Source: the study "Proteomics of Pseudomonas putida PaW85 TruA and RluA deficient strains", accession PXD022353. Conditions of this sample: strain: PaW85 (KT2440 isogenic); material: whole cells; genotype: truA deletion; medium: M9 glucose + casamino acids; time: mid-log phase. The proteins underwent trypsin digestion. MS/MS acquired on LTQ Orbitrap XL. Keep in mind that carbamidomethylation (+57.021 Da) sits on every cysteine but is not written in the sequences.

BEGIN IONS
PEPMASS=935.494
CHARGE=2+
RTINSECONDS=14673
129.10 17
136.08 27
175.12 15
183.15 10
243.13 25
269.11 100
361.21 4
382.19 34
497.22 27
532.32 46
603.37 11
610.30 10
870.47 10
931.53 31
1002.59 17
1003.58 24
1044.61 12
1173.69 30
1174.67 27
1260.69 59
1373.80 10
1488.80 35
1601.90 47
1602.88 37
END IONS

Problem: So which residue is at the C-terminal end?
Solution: That is arginine (R).

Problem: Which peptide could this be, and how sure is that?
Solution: MHLDLSELSQLAPIFR, confident, 99%

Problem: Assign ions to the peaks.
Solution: y1 (175.12); y4 (532.32); y5 (603.37); y8 (931.53); y9 (1044.61); y11 (1260.69); y13 (1488.80); y14 (1601.90); b2 (269.11); b3 (382.19); b4 (497.22); b5 (610.30); EL internal (243.13)

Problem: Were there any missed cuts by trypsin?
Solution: Count: 0.